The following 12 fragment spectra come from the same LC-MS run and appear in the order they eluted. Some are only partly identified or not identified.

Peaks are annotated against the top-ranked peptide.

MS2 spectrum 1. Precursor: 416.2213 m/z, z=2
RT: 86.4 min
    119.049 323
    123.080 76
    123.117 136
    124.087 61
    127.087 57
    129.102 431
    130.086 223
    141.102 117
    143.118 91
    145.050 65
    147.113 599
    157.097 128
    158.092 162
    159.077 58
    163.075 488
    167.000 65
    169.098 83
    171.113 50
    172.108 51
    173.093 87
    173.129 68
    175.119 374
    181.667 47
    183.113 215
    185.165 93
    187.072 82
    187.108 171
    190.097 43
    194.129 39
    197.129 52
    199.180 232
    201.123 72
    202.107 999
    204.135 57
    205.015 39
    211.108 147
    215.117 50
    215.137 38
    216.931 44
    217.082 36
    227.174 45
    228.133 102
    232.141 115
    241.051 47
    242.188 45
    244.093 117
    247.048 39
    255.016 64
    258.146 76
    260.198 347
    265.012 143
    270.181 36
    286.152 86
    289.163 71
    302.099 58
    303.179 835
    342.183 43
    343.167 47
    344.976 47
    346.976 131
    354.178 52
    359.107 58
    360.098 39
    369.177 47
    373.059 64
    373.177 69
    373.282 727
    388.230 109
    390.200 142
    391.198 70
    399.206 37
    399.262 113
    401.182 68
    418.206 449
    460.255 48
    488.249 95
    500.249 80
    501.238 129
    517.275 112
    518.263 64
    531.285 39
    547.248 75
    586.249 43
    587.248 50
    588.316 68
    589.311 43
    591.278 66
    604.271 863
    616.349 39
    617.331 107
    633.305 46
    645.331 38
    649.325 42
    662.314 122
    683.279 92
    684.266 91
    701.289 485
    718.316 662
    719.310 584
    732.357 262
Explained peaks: y1 +R at 175.119; y2 +Q at 303.179; y4 +EV at 531.285; y5 +N at 645.331; y6 +S at 732.357; b2 +VS at 187.108; y1-NH3 at 158.092; y2-NH3 at 286.152; b2-H2O at 169.098
Peptide: VSNEVQR
Estimated confidence: 90%
Modified residues: none | Intensity explained: 14% | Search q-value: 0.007 | Residues whose order the peaks leave open: E4-V5

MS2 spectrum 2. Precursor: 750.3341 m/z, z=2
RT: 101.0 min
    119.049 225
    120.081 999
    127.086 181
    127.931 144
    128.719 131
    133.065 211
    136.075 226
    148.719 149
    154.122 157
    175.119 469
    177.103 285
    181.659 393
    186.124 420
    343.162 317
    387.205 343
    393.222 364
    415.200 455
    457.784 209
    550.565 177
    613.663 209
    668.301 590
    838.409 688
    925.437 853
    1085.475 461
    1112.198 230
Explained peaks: y1 +R at 175.119; y5 at 668.301; y7 +GI at 838.409; y8 +S at 925.437; y9 +C(+57.02) at 1085.475; b4 at 415.200; a4 at 387.205; imm. F at 120.081; imm. Y at 136.075
Peptide: (-17.03)-QVGFC(+57.02)SGIENYSR
Estimated confidence: 90%
Modified residues: cyclisation to pyroglutamate on the N-terminus and carbamidomethylation on C5 | Intensity explained: 57% | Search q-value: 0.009 | Residues whose order the peaks leave open: Q1-F4, G7-I8, E9-S12

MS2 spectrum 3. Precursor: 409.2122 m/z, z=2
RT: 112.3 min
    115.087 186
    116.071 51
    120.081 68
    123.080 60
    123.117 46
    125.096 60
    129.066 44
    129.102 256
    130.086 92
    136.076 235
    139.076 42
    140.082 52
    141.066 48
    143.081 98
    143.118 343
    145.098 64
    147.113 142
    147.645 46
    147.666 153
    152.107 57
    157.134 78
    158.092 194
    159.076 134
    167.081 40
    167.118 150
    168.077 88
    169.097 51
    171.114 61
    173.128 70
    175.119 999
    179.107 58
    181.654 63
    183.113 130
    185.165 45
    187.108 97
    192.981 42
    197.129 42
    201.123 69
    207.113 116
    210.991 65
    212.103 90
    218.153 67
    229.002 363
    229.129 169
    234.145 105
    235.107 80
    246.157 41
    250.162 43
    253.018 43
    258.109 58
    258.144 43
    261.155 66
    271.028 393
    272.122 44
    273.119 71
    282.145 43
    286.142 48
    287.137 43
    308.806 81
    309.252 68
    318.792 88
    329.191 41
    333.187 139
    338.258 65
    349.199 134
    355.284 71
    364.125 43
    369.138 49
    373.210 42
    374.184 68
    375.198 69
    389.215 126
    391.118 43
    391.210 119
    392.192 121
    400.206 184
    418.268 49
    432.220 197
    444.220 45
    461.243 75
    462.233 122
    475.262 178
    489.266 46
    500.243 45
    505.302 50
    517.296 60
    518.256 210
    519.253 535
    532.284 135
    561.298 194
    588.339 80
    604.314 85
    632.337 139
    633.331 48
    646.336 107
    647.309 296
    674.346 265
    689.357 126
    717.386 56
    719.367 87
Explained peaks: y1 +R at 175.119; y3 +AE at 375.198; y4 +G at 432.220; y5 +S at 519.253; y6 +L at 632.337; y7 +G at 689.357; y2-NH3 at 287.137; b2-H2O at 168.077; b3-NH3 at 282.145; a2 at 158.092; precursor-H2O++ at 400.206; int(GAE) at 258.109; int(GLS) at 258.144
Peptide: QGLSGAER
Estimated confidence: 99%
Modified residues: none | Intensity explained: 24% | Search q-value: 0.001 | Residues whose order the peaks leave open: A6-E7

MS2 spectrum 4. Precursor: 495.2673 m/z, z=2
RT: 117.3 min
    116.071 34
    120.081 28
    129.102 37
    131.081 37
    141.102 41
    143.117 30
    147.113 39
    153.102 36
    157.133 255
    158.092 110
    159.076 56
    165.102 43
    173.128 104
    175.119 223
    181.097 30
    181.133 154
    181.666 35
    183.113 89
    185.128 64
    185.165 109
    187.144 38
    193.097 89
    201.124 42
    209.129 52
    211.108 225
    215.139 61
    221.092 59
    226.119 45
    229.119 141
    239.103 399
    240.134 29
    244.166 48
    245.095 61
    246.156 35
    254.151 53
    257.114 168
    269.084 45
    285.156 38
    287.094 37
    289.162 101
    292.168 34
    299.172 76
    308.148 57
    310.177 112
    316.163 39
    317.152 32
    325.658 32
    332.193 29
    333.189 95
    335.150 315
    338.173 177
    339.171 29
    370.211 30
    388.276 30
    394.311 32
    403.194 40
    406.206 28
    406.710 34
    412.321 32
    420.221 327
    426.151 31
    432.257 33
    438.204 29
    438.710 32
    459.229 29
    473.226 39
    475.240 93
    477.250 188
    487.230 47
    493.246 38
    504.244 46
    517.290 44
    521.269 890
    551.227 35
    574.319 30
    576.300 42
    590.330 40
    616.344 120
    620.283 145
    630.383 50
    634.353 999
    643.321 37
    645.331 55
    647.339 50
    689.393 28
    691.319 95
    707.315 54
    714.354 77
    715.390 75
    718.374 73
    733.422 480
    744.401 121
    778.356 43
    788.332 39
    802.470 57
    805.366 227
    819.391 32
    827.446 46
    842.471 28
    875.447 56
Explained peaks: y1 +K at 147.113; y6 at 576.300; y7 +A at 647.339; y8 +A at 718.374; b2 +AS at 159.076; y1-H2O at 129.102; b3-H2O at 254.151; a2 at 131.081; a3 at 244.166
Peptide: ASLAAAATADK
Estimated confidence: 75%
Another precursor seems to contribute: AINAVADC(+57.02)R/2 at m/z 495.25, with y1 at 175.119; b2 at 185.128; b3 at 299.172; y2 at 335.150; b4 at 370.211; y5 at 620.283; y6 at 691.319; y7 at 805.366

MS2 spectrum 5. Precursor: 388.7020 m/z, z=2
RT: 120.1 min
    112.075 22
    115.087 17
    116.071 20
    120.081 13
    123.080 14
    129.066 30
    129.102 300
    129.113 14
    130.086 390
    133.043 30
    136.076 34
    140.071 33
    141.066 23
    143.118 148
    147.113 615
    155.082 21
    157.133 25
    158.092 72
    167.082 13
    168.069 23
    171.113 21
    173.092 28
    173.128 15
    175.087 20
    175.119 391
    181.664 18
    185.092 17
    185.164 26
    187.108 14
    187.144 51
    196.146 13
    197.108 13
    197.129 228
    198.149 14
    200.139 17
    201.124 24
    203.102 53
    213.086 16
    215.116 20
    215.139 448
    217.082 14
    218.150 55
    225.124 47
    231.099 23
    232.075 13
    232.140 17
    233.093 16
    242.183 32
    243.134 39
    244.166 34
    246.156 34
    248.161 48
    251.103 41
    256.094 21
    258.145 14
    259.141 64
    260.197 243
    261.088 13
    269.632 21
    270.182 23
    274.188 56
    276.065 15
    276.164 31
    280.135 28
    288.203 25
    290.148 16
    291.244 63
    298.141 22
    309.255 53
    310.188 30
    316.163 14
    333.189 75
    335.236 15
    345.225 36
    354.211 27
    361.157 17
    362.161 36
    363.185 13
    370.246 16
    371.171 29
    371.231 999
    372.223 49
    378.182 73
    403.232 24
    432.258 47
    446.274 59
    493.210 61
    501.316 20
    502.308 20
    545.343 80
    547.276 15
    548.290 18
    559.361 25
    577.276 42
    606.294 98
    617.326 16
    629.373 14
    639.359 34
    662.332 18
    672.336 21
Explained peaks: y1 +K at 147.113; y2 +A at 218.150; y3 +C(+57.02) at 378.182; y4 +D at 493.210; y5 +L at 606.294; b2 +AV at 171.113; y1-H2O at 129.102; y1-NH3 at 130.086; y2-H2O at 200.139; y2-NH3 at 201.124; y3-NH3 at 361.157; a2 at 143.118; imm. C(cam) at 133.043
Peptide: AVLDC(+57.02)AK
Estimated confidence: 98%
Modified residues: carbamidomethylation on C5 | Intensity explained: 29% | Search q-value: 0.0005 | Residues whose order the peaks leave open: A1-V2

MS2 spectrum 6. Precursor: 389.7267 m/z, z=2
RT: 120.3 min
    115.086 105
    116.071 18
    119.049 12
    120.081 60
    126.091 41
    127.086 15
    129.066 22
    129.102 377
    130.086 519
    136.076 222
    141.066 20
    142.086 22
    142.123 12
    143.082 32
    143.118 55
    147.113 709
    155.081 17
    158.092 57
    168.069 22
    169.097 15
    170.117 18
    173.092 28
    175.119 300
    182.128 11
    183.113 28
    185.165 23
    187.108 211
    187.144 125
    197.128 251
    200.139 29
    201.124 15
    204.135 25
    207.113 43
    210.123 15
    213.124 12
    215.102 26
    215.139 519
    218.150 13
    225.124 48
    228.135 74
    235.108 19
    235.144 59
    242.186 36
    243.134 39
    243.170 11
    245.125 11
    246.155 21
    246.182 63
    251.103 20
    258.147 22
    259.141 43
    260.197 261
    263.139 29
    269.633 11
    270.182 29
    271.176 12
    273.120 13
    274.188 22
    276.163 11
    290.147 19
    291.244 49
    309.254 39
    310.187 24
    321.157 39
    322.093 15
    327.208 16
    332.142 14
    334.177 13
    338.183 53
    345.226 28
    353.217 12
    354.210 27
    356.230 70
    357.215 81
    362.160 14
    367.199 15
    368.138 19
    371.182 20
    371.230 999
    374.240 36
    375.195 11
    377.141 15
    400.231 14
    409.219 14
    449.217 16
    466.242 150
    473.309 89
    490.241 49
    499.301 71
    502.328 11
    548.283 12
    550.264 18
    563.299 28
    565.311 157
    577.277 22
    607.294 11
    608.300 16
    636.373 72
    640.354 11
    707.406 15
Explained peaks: y1 +K at 147.113; y2 +V at 246.182; y3 +Q at 374.240; y4 +V at 473.309; y5 +Y at 636.373; y6 +A at 707.406; y6++ at 354.210; b2 +AA at 143.082; y1-H2O at 129.102; y1-NH3 at 130.086; y3-H2O at 356.230; y3-NH3 at 357.215; a2 at 115.086; int(AYV) at 334.177; imm. Y at 136.076
Peptide: AAYVQVK
Estimated confidence: 99%
Modified residues: none | Intensity explained: 33% | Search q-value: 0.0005 | Residues whose order the peaks leave open: none

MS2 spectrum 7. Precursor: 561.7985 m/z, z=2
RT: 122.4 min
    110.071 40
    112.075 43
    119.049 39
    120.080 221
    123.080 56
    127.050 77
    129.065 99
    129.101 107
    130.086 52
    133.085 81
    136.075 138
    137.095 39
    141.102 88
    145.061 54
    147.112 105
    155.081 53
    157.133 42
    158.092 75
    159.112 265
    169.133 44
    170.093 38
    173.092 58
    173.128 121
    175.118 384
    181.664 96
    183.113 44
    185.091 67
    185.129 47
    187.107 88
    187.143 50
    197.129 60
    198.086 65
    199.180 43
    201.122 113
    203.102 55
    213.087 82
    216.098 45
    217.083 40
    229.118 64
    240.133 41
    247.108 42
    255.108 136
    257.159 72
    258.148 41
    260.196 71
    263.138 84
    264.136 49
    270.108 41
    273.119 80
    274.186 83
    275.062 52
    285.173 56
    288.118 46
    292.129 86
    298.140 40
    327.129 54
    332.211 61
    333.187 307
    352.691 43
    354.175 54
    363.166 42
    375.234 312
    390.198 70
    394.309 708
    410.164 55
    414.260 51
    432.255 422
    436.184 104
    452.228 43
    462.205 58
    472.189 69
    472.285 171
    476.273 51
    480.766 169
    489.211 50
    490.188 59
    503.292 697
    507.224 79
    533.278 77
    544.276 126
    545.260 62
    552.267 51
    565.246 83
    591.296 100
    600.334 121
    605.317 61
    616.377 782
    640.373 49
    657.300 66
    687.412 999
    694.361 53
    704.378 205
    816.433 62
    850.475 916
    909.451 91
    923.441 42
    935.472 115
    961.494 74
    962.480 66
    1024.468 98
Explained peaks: y1 +R at 175.118; y2 +V at 274.186; y3 +T at 375.234; y4 +G at 432.255; y5 +A at 503.292; y6 +I at 616.377; y7 +A at 687.412; y8 +Y at 850.475; b2 +GS at 145.061; b3 +Q at 273.119; b4 +Y at 436.184; y1-NH3 at 158.092; y2-NH3 at 257.159; y9-H2O++ at 480.766; b2-H2O at 127.050; b3-H2O at 255.108; b5-H2O at 489.211; b5-NH3 at 490.188; int(AG) at 129.065; int(AI-CO) at 157.133; int(TV-CO) at 173.128; int(TV-H2O) at 183.113; int(AI) at 185.129; int(SQ-H2O) at 198.086; int(TV) at 201.122; int(SQ) at 216.098; int(QY-CO) at 264.136; int(QY) at 292.129; int(QYA) at 363.166; imm. Y at 136.075
Peptide: GSQYAIAGTVR
Estimated confidence: 99%
Modified residues: none | Intensity explained: 52% | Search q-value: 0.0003 | Residues whose order the peaks leave open: G1-S2

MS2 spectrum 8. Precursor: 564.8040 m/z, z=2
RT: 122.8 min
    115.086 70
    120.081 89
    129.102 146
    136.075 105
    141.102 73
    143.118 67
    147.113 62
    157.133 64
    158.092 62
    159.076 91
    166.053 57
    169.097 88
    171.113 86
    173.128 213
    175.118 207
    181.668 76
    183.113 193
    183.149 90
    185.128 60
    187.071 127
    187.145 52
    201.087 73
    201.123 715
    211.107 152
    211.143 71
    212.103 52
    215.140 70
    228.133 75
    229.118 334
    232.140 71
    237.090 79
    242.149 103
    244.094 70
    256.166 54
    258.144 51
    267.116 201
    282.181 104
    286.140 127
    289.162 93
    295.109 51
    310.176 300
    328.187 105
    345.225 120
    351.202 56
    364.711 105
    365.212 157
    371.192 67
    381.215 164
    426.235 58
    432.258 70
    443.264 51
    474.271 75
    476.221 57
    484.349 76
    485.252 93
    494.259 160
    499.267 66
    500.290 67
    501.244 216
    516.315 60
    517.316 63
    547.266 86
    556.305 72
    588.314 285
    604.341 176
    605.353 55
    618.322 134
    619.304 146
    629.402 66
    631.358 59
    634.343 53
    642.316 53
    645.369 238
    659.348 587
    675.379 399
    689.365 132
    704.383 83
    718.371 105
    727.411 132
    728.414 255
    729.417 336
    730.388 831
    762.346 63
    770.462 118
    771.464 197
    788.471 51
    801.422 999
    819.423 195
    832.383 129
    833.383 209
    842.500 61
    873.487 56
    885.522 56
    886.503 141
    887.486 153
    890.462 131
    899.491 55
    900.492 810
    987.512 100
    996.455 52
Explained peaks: y1 +R at 175.118; y2 +G at 232.140; y3 +L at 345.225; y4 +E at 474.271; y5 +N at 588.314; y6 +A at 659.348; y7 +A at 730.388; y8 +A at 801.422; y9 +V at 900.492; y10++ +V at 500.290; b2 +EV at 229.118; b3 +V at 328.187; y1-NH3 at 158.092; y5-NH3++ at 286.140; y6-NH3 at 642.316; b2-H2O at 211.107; b3-H2O at 310.176; b4-H2O at 381.215; a2 at 201.123; int(VA-CO) at 143.118; int(VA) at 171.113; int(VAA) at 242.149; int(NE) at 244.094
Peptide: EVVAAANELGR
Estimated confidence: 99%
Modified residues: none | Intensity explained: 44% | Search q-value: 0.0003 | Residues whose order the peaks leave open: none

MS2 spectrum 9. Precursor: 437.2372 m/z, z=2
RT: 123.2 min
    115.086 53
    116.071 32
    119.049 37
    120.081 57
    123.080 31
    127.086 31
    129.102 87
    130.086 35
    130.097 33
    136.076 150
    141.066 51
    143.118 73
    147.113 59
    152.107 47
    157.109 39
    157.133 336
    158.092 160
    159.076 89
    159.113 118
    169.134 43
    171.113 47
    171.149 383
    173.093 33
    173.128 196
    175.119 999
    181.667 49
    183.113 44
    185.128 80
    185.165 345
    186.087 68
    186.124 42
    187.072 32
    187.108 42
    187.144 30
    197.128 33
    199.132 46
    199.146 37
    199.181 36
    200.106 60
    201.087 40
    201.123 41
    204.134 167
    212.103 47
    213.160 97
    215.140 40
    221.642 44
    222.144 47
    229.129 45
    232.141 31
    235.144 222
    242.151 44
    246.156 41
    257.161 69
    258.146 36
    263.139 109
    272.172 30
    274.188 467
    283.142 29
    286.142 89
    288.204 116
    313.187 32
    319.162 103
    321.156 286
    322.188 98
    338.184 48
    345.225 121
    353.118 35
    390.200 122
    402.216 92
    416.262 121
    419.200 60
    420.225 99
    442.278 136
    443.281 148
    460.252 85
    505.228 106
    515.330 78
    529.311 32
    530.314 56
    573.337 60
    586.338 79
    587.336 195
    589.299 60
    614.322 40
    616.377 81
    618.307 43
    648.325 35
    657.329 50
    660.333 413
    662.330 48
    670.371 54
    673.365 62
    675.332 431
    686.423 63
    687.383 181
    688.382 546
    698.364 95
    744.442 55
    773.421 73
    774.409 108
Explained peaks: y1 +K at 147.113; y2 +G at 204.134; y3 +D at 319.162; y4 +A at 390.200; y5 +D at 505.228; y6 +L at 618.307; y7 +G at 675.332; y8 +V at 774.409; b2 +VV at 199.146; y1-H2O at 129.102; y1-NH3 at 130.086; y2-H2O at 186.124; y2-NH3 at 187.108; y7-H2O at 657.329; a2 at 171.149
Peptide: VVGLDADGK
Estimated confidence: 99%
Modified residues: none | Intensity explained: 17% | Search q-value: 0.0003 | Residues whose order the peaks leave open: none

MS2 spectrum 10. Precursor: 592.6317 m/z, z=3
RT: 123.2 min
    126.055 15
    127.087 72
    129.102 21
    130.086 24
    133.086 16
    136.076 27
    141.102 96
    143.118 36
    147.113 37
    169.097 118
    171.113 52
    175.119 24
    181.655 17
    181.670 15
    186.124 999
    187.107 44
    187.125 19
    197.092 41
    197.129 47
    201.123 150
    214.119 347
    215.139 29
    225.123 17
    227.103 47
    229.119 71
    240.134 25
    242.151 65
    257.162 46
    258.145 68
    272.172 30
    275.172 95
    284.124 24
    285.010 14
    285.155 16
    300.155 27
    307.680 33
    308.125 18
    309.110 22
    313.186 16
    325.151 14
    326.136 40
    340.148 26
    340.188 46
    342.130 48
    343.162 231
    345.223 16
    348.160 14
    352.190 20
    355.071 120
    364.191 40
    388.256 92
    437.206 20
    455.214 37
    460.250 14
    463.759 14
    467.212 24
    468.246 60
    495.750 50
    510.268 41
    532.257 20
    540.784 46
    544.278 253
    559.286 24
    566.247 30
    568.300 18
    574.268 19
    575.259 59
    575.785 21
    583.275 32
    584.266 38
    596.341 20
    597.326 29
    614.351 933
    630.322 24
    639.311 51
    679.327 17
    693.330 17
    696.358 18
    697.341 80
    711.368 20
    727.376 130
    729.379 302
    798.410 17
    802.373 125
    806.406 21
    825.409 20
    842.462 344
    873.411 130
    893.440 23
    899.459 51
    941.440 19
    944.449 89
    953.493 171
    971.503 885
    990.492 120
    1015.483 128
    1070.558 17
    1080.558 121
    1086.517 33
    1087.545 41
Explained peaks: y1 +R at 175.119; y2 +P at 272.172; y5 +GTE at 559.286; y6 +A at 630.322; y7 +P at 727.376; y7++ at 364.191; y8 +A at 798.410; y9 +T at 899.459; b2 +DI at 229.119; b3 +A at 300.155; a2 at 201.123; imm. Y at 136.076
Peptide: DIAVTDYVTAPAGTEPR
Estimated confidence: 90%
Modified residues: none | Intensity explained: 7% | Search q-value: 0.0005 | Residues whose order the peaks leave open: D1-I2, V4-V8, G13-E15

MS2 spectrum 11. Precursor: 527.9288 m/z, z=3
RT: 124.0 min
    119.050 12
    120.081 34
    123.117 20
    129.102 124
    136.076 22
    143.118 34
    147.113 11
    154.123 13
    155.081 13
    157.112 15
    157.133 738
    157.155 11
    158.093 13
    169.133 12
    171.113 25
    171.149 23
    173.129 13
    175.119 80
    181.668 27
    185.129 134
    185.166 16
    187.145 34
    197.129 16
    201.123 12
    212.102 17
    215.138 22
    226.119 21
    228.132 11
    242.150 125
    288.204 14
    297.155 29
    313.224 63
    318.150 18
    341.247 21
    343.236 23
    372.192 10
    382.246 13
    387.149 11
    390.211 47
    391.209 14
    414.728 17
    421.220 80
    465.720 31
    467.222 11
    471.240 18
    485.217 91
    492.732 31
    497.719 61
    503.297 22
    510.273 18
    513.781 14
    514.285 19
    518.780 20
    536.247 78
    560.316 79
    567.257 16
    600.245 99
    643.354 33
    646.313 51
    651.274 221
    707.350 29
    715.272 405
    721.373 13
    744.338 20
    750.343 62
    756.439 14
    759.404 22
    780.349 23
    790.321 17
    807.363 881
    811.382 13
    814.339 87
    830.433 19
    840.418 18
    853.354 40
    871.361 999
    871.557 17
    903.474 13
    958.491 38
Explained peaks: y1 +R at 175.119; y4 +GSA at 390.211; y5 +I at 503.297; y6 +G at 560.316; y7 +M(+15.99) at 707.350; b2 +GI at 171.113; b3 +M(+15.99) at 318.150; y1-NH3 at 158.093; y7-CH4SO at 643.354; y8-CH4SO at 756.439; b9-H2O at 744.338; a2 at 143.118
Peptide: GIM(+15.99)SGAGTALM(+15.99)GIGSAR
Estimated confidence: 90%
Modified residues: oxidation on M3 and oxidation on M11 | Intensity explained: 7% | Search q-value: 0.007 | Residues whose order the peaks leave open: G1-I2, S4-L10, G14-A16
Another precursor seems to contribute: AIGVDDYM(+15.99)R/2 at m/z 528.25, with b2 at 185.129; b3 at 242.150; y3 at 485.217; y4 at 600.245; y5 at 715.272; y6 at 814.339; y7 at 871.361

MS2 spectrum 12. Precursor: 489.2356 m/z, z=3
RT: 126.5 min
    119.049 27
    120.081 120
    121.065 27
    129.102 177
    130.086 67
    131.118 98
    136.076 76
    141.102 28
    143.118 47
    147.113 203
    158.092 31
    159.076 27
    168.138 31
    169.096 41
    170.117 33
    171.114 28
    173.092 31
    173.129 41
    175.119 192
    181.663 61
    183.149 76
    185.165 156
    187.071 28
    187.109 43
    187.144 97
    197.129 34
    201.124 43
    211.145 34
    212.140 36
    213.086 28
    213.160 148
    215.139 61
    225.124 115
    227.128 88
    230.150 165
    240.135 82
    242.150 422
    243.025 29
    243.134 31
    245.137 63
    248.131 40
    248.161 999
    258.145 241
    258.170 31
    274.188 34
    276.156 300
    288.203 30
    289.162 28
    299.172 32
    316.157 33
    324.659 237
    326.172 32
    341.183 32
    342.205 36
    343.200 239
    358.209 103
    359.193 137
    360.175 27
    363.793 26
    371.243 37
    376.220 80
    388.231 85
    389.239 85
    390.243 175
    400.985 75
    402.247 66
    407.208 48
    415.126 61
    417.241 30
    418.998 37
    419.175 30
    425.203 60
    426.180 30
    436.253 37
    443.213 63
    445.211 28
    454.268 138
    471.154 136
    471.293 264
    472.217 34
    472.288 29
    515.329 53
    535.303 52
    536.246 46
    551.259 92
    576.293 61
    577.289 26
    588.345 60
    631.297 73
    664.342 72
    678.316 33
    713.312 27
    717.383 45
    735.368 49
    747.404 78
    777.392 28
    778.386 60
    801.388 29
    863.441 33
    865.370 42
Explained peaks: y1 +R at 175.119; y2 +V at 274.188; y4 +GG at 388.231; y5 +F at 535.303; y6 +E at 664.342; b2 +TL at 215.139; y1-NH3 at 158.092; b2-H2O at 197.129; b7-H2O at 713.312; a2 at 187.144; imm. F at 120.081
Peptide: TLDGDQTAEFGGVR
Estimated confidence: 90%
Modified residues: none | Intensity explained: 10% | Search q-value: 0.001 | Residues whose order the peaks leave open: T1-L2, D3-A8

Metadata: Sample origin: Mycobacterium tuberculosis H37Rv. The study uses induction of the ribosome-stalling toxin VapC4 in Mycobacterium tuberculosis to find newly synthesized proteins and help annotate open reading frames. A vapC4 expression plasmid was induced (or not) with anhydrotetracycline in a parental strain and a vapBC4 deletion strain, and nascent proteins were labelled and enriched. Digest: trypsin. Mass spectrometer used: Orbitrap Eclipse.